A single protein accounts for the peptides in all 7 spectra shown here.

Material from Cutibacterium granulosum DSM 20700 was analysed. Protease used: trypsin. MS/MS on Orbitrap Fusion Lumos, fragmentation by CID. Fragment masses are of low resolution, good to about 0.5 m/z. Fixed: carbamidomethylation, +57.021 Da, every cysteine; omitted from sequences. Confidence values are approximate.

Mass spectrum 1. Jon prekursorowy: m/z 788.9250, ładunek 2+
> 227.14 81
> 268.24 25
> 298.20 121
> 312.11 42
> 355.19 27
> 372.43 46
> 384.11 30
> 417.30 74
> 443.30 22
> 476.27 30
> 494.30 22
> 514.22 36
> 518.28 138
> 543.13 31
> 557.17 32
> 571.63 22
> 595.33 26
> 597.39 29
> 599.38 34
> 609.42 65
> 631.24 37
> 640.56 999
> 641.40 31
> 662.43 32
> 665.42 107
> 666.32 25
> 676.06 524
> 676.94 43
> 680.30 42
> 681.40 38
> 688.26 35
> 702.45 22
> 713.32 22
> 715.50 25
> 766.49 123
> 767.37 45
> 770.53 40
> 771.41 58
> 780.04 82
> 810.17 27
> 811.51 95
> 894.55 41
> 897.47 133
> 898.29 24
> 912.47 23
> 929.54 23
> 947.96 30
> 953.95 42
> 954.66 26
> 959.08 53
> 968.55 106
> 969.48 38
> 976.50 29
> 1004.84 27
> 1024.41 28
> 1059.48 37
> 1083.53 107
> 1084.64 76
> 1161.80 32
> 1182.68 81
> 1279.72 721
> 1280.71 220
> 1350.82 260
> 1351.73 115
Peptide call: ILAPVDAMTFTLER, 0.99
Annotation:
> 227.14 81 = b2
> 268.24 25 = unknown
> 298.20 121 = b3
> 312.11 42 = unknown
> 355.19 27 = unknown
> 372.43 46 = unknown
> 384.11 30 = unknown
> 417.30 74 = y3
> 443.30 22 = unknown
> 476.27 30 = unknown
> 494.30 22 = b5
> 514.22 36 = unknown
> 518.28 138 = y4
> 543.13 31 = unknown
> 557.17 32 = unknown
> 571.63 22 = unknown
> 595.33 26 = unknown
> 597.39 29 = unknown
> 599.38 34 = unknown
> 609.42 65 = b6
> 631.24 37 = unknown
> 640.56 999 = y11++
> 641.40 31 = unknown
> 662.43 32 = b7-H2O
> 665.42 107 = y5
> 666.32 25 = y5 isotope
> 676.06 524 = y12++
> 676.94 43 = unknown
> 680.30 42 = b7
> 681.40 38 = unknown
> 688.26 35 = unknown
> 702.45 22 = unknown
> 713.32 22 = unknown
> 715.50 25 = unknown
> 766.49 123 = y6
> 767.37 45 = y6 isotope
> 770.53 40 = unknown
> 771.41 58 = unknown
> 780.04 82 = prec-H2O++
> 810.17 27 = unknown
> 811.51 95 = b8
> 894.55 41 = b9-H2O
> 897.47 133 = y7
> 898.29 24 = y7 isotope
> 912.47 23 = b9
> 929.54 23 = unknown
> 947.96 30 = unknown
> 953.95 42 = unknown
> 954.66 26 = unknown
> 959.08 53 = unknown
> 968.55 106 = y8
> 969.48 38 = y8 isotope
> 976.50 29 = unknown
> 1004.84 27 = unknown
> 1024.41 28 = unknown
> 1059.48 37 = b10
> 1083.53 107 = y9
> 1084.64 76 = y9 isotope
> 1161.80 32 = unknown
> 1182.68 81 = y10
> 1279.72 721 = y11
> 1280.71 220 = y11 isotope
> 1350.82 260 = y12
> 1351.73 115 = y12 isotope

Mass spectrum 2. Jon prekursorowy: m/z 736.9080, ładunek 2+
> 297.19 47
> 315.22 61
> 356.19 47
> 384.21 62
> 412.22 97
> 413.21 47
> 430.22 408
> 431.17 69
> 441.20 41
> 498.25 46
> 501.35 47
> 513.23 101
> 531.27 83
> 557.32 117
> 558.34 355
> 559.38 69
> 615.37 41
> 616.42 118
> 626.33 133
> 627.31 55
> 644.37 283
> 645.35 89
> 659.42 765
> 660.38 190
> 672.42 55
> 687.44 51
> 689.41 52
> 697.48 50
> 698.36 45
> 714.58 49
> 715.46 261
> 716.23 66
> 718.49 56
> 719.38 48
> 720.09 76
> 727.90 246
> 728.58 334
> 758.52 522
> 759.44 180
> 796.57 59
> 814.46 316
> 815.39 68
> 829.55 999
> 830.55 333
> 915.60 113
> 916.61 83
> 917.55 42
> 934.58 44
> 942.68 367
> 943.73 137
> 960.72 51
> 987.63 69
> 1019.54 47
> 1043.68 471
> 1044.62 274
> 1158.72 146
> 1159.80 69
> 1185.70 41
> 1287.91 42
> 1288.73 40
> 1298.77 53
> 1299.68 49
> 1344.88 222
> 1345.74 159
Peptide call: KGEDTIAVTGNVLR, 0.99
Annotation:
> 297.19 47 = b3-H2O
> 315.22 61 = b3
> 356.19 47 = unknown
> 384.21 62 = unknown
> 412.22 97 = b4-H2O
> 413.21 47 = unknown
> 430.22 408 = b4
> 431.17 69 = b4 isotope
> 441.20 41 = unknown
> 498.25 46 = unknown
> 501.35 47 = y4
> 513.23 101 = b5-H2O
> 531.27 83 = b5
> 557.32 117 = unknown
> 558.34 355 = y5
> 559.38 69 = y5 isotope
> 615.37 41 = unknown
> 616.42 118 = a6
> 626.33 133 = b6-H2O
> 627.31 55 = unknown
> 644.37 283 = b6
> 645.35 89 = b6 isotope
> 659.42 765 = y6
> 660.38 190 = y6 isotope
> 672.42 55 = unknown
> 687.44 51 = a7
> 689.41 52 = unknown
> 697.48 50 = b7-H2O
> 698.36 45 = unknown
> 714.58 49 = unknown
> 715.46 261 = b7
> 716.23 66 = unknown
> 718.49 56 = unknown
> 719.38 48 = unknown
> 720.09 76 = unknown
> 727.90 246 = prec-H2O++
> 728.58 334 = unknown
> 758.52 522 = y7
> 759.44 180 = y7 isotope
> 796.57 59 = b8-H2O
> 814.46 316 = b8
> 815.39 68 = b8 isotope
> 829.55 999 = y8
> 830.55 333 = y8 isotope
> 915.60 113 = b9
> 916.61 83 = b9 isotope
> 917.55 42 = unknown
> 934.58 44 = unknown
> 942.68 367 = y9
> 943.73 137 = y9 isotope
> 960.72 51 = unknown
> 987.63 69 = unknown
> 1019.54 47 = unknown
> 1043.68 471 = y10
> 1044.62 274 = y10 isotope
> 1158.72 146 = y11
> 1159.80 69 = y11 isotope
> 1185.70 41 = b12
> 1287.91 42 = unknown
> 1288.73 40 = unknown
> 1298.77 53 = b13
> 1299.68 49 = b13 isotope
> 1344.88 222 = y13
> 1345.74 159 = y13 isotope

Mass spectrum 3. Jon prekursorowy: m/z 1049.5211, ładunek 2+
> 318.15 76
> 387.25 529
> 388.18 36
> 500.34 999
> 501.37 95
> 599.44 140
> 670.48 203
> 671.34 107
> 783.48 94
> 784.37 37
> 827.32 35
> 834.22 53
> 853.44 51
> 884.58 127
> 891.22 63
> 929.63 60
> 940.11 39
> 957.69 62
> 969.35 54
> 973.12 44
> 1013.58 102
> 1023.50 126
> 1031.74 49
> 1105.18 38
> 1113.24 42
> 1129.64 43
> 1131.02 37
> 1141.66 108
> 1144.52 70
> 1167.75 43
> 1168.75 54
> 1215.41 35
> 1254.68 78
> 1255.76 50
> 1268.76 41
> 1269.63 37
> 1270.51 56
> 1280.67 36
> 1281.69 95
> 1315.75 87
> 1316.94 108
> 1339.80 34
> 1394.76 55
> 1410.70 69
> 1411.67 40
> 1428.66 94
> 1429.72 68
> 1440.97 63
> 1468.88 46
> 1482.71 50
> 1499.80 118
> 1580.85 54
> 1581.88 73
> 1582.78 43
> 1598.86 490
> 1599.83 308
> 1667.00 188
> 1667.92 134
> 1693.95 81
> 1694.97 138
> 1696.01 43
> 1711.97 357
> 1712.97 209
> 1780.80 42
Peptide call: MWNPEGELQETLAVIPDR, 0.99
Annotation:
> 318.15 76 = b2
> 387.25 529 = y3
> 388.18 36 = y3 isotope
> 500.34 999 = y4
> 501.37 95 = y4 isotope
> 599.44 140 = y5
> 670.48 203 = y6
> 671.34 107 = y6 isotope
> 783.48 94 = y7
> 784.37 37 = y7 isotope
> 827.32 35 = b7-NH3
> 834.22 53 = y15++
> 853.44 51 = unknown
> 884.58 127 = y8
> 891.22 63 = y16++
> 929.63 60 = unknown
> 940.11 39 = unknown
> 957.69 62 = unknown
> 969.35 54 = unknown
> 973.12 44 = unknown
> 1013.58 102 = y9
> 1023.50 126 = unknown
> 1031.74 49 = unknown
> 1105.18 38 = unknown
> 1113.24 42 = unknown
> 1129.64 43 = unknown
> 1131.02 37 = unknown
> 1141.66 108 = y10
> 1144.52 70 = unknown
> 1167.75 43 = unknown
> 1168.75 54 = unknown
> 1215.41 35 = unknown
> 1254.68 78 = y11
> 1255.76 50 = y11 isotope
> 1268.76 41 = unknown
> 1269.63 37 = unknown
> 1270.51 56 = unknown
> 1280.67 36 = unknown
> 1281.69 95 = unknown
> 1315.75 87 = b11
> 1316.94 108 = unknown
> 1339.80 34 = unknown
> 1394.76 55 = unknown
> 1410.70 69 = b12-H2O
> 1411.67 40 = unknown
> 1428.66 94 = b12
> 1429.72 68 = b12 isotope
> 1440.97 63 = y13
> 1468.88 46 = unknown
> 1482.71 50 = b13-NH3
> 1499.80 118 = b13
> 1580.85 54 = b14-H2O
> 1581.88 73 = b14-NH3
> 1582.78 43 = b14-NH3 isotope
> 1598.86 490 = b14
> 1599.83 308 = b14 isotope
> 1667.00 188 = y15
> 1667.92 134 = y15 isotope
> 1693.95 81 = b15-H2O
> 1694.97 138 = b15-NH3
> 1696.01 43 = b15-NH3 isotope
> 1711.97 357 = b15
> 1712.97 209 = b15 isotope
> 1780.80 42 = unknown

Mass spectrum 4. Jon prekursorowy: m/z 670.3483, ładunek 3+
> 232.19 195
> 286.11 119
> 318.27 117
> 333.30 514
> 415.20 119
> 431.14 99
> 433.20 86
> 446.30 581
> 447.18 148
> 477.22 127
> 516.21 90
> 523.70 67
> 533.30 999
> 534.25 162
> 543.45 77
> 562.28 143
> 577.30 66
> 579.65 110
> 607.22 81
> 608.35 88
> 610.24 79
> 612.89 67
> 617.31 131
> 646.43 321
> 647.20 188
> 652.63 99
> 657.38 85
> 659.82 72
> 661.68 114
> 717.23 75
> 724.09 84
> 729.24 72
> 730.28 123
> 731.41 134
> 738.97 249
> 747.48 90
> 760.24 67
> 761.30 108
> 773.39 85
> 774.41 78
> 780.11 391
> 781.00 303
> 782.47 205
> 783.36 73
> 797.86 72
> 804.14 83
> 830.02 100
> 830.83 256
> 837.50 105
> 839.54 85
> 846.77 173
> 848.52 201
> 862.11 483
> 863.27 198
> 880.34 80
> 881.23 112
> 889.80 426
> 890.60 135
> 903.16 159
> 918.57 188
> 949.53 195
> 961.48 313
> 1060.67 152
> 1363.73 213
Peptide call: GFLDGSGIDVVTSDISLTGR, 0.99
Annotation:
> 232.19 195 = y2
> 286.11 119 = unknown
> 318.27 117 = b3
> 333.30 514 = y3
> 415.20 119 = b4-H2O
> 431.14 99 = unknown
> 433.20 86 = b4
> 446.30 581 = y4
> 447.18 148 = y4 isotope
> 477.22 127 = unknown
> 516.21 90 = unknown
> 523.70 67 = unknown
> 533.30 999 = y5
> 534.25 162 = y5 isotope
> 543.45 77 = unknown
> 562.28 143 = unknown
> 577.30 66 = b6
> 579.65 110 = unknown
> 607.22 81 = unknown
> 608.35 88 = unknown
> 610.24 79 = unknown
> 612.89 67 = unknown
> 617.31 131 = unknown
> 646.43 321 = y6
> 647.20 188 = unknown
> 652.63 99 = unknown
> 657.38 85 = unknown
> 659.82 72 = unknown
> 661.68 114 = unknown
> 717.23 75 = y14++
> 724.09 84 = unknown
> 729.24 72 = unknown
> 730.28 123 = unknown
> 731.41 134 = unknown
> 738.97 249 = b15++
> 747.48 90 = b8
> 760.24 67 = unknown
> 761.30 108 = y7
> 773.39 85 = b16-H2O++
> 774.41 78 = unknown
> 780.11 391 = y16-H2O++
> 781.00 303 = unknown
> 782.47 205 = b16++
> 783.36 73 = unknown
> 797.86 72 = unknown
> 804.14 83 = unknown
> 830.02 100 = b17-H2O++
> 830.83 256 = unknown
> 837.50 105 = y17-H2O++
> 839.54 85 = unknown
> 846.77 173 = y17++
> 848.52 201 = y8
> 862.11 483 = unknown
> 863.27 198 = unknown
> 880.34 80 = b18-H2O++
> 881.23 112 = unknown
> 889.80 426 = b18++
> 890.60 135 = unknown
> 903.16 159 = y18++
> 918.57 188 = unknown
> 949.53 195 = y9
> 961.48 313 = b10
> 1060.67 152 = b11
> 1363.73 213 = b14

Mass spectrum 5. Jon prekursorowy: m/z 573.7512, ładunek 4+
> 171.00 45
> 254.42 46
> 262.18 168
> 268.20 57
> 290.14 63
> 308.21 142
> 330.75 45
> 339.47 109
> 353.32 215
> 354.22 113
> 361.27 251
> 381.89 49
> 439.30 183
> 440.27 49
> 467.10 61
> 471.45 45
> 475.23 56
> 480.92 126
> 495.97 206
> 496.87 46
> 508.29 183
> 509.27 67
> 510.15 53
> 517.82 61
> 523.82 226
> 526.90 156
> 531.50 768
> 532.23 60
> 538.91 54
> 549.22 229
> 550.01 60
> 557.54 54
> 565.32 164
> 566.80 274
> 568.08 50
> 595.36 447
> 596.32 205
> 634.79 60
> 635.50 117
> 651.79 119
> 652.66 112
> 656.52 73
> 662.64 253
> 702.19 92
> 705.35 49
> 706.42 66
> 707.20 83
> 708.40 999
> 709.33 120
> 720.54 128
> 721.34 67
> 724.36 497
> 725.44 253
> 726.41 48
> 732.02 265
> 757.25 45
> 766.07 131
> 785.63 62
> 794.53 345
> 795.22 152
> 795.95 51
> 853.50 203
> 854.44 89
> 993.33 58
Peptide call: VAHMEHGDFYDHEESFVSR, 0.99
Annotation:
> 171.00 45 = unknown
> 254.42 46 = unknown
> 262.18 168 = y2
> 268.20 57 = unknown
> 290.14 63 = b3-H2O
> 308.21 142 = b3
> 330.75 45 = unknown
> 339.47 109 = unknown
> 353.32 215 = b6++
> 354.22 113 = unknown
> 361.27 251 = y3
> 381.89 49 = b7++
> 439.30 183 = b4 or b8++
> 440.27 49 = unknown
> 467.10 61 = unknown
> 471.45 45 = unknown
> 475.23 56 = unknown
> 480.92 126 = unknown
> 495.97 206 = y8++
> 496.87 46 = unknown
> 508.29 183 = y4
> 509.27 67 = y4 isotope
> 510.15 53 = unknown
> 517.82 61 = unknown
> 523.82 226 = unknown
> 526.90 156 = unknown
> 531.50 768 = unknown
> 532.23 60 = unknown
> 538.91 54 = unknown
> 549.22 229 = unknown
> 550.01 60 = unknown
> 557.54 54 = unknown
> 565.32 164 = unknown
> 566.80 274 = b14+++
> 568.08 50 = unknown
> 595.36 447 = y5
> 596.32 205 = y5 isotope
> 634.79 60 = y10++
> 635.50 117 = unknown
> 651.79 119 = b11++
> 652.66 112 = unknown
> 656.52 73 = unknown
> 662.64 253 = y16+++
> 702.19 92 = unknown
> 705.35 49 = b6
> 706.42 66 = y6-H2O
> 707.20 83 = unknown
> 708.40 999 = y11++
> 709.33 120 = unknown
> 720.54 128 = b12++
> 721.34 67 = unknown
> 724.36 497 = y6
> 725.44 253 = y6 isotope
> 726.41 48 = unknown
> 732.02 265 = y18+++
> 757.25 45 = unknown
> 766.07 131 = y12++
> 785.63 62 = unknown
> 794.53 345 = y13++
> 795.22 152 = unknown
> 795.95 51 = unknown
> 853.50 203 = y7
> 854.44 89 = y7 isotope
> 993.33 58 = unknown

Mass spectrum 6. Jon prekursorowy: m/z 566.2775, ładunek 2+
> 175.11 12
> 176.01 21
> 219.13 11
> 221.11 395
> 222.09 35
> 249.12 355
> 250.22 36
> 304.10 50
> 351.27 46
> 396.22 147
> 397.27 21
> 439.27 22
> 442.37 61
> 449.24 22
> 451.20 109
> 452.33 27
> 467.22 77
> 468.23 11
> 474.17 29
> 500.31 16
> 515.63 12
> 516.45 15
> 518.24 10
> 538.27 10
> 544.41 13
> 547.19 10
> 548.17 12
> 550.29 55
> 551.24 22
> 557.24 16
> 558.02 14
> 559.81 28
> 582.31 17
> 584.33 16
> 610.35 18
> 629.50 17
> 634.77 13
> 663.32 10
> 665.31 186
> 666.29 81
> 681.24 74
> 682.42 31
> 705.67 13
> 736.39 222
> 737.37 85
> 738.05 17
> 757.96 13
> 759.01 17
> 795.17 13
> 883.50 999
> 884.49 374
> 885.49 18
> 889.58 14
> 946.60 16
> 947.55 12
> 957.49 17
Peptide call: TFFADVFER, 0.99
Annotation:
> 175.11 12 = unknown
> 176.01 21 = unknown
> 219.13 11 = unknown
> 221.11 395 = a2
> 222.09 35 = unknown
> 249.12 355 = b2
> 250.22 36 = unknown
> 304.10 50 = y2
> 351.27 46 = unknown
> 396.22 147 = b3
> 397.27 21 = b3 isotope
> 439.27 22 = a4
> 442.37 61 = y7++
> 449.24 22 = b4-H2O
> 451.20 109 = y3
> 452.33 27 = y3 isotope
> 467.22 77 = b4
> 468.23 11 = b4 isotope
> 474.17 29 = unknown
> 500.31 16 = unknown
> 515.63 12 = unknown
> 516.45 15 = unknown
> 518.24 10 = unknown
> 538.27 10 = unknown
> 544.41 13 = unknown
> 547.19 10 = unknown
> 548.17 12 = unknown
> 550.29 55 = y4
> 551.24 22 = y4 isotope
> 557.24 16 = unknown
> 558.02 14 = unknown
> 559.81 28 = unknown
> 582.31 17 = unknown
> 584.33 16 = unknown
> 610.35 18 = unknown
> 629.50 17 = unknown
> 634.77 13 = unknown
> 663.32 10 = unknown
> 665.31 186 = y5
> 666.29 81 = y5 isotope
> 681.24 74 = b6
> 682.42 31 = b6 isotope
> 705.67 13 = unknown
> 736.39 222 = y6
> 737.37 85 = y6 isotope
> 738.05 17 = unknown
> 757.96 13 = unknown
> 759.01 17 = unknown
> 795.17 13 = unknown
> 883.50 999 = y7
> 884.49 374 = y7 isotope
> 885.49 18 = unknown
> 889.58 14 = unknown
> 946.60 16 = unknown
> 947.55 12 = unknown
> 957.49 17 = unknown

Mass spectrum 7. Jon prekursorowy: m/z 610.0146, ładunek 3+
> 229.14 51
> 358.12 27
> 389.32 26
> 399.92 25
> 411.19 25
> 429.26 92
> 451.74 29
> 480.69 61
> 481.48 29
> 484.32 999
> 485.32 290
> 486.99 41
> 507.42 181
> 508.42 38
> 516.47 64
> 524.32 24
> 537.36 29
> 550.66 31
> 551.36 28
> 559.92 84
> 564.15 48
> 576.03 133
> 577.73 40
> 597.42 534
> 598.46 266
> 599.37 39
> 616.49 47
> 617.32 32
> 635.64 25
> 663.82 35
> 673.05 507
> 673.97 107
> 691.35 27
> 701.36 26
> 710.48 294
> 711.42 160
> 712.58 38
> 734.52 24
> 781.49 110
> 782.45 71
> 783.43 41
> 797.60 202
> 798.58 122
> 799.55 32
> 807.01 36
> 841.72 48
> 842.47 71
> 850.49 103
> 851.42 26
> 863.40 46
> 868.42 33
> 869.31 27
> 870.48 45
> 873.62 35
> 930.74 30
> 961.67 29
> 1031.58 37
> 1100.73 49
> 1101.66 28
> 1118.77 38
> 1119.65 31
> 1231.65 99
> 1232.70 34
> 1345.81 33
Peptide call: IDEAPALASYSLLPIVR, 0.99
Annotation:
> 229.14 51 = b2
> 358.12 27 = b3
> 389.32 26 = unknown
> 399.92 25 = unknown
> 411.19 25 = b4-H2O
> 429.26 92 = b4
> 451.74 29 = unknown
> 480.69 61 = unknown
> 481.48 29 = unknown
> 484.32 999 = y4
> 485.32 290 = y4 isotope
> 486.99 41 = unknown
> 507.42 181 = b10-H2O++
> 508.42 38 = unknown
> 516.47 64 = unknown
> 524.32 24 = y9++
> 537.36 29 = unknown
> 550.66 31 = unknown
> 551.36 28 = unknown
> 559.92 84 = b11++ or y10++
> 564.15 48 = unknown
> 576.03 133 = unknown
> 577.73 40 = unknown
> 597.42 534 = y5
> 598.46 266 = y5 isotope
> 599.37 39 = unknown
> 616.49 47 = unknown
> 617.32 32 = unknown
> 635.64 25 = unknown
> 663.82 35 = unknown
> 673.05 507 = b13++
> 673.97 107 = unknown
> 691.35 27 = unknown
> 701.36 26 = unknown
> 710.48 294 = y6
> 711.42 160 = y6 isotope
> 712.58 38 = unknown
> 734.52 24 = unknown
> 781.49 110 = b8
> 782.45 71 = b8 isotope
> 783.43 41 = unknown
> 797.60 202 = y7
> 798.58 122 = y7 isotope
> 799.55 32 = unknown
> 807.01 36 = unknown
> 841.72 48 = unknown
> 842.47 71 = unknown
> 850.49 103 = b9-H2O
> 851.42 26 = b9-H2O isotope
> 863.40 46 = unknown
> 868.42 33 = b9
> 869.31 27 = unknown
> 870.48 45 = unknown
> 873.62 35 = unknown
> 930.74 30 = unknown
> 961.67 29 = unknown
> 1031.58 37 = b10
> 1100.73 49 = unknown
> 1101.66 28 = unknown
> 1118.77 38 = y10
> 1119.65 31 = y10 isotope
> 1231.65 99 = b12
> 1232.70 34 = b12 isotope
> 1345.81 33 = unknown

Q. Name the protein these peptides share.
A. Isocitrate dehydrogenase [NADP] (H641_08677, U1EUH2).

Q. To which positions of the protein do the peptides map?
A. IDEAPALASYSLLPIVR (9-25), GFLDGSGIDVVTSDISLTGR (26-45), VAHMEHGDFYDHEESFVSR (171-189), TFFADVFER (270-278), MWNPEGELQETLAVIPDR (360-377), ILAPVDAMTFTLER (514-527), KGEDTIAVTGNVLR (530-543).

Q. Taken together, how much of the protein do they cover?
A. Coverage = 111/736 residues = 15%.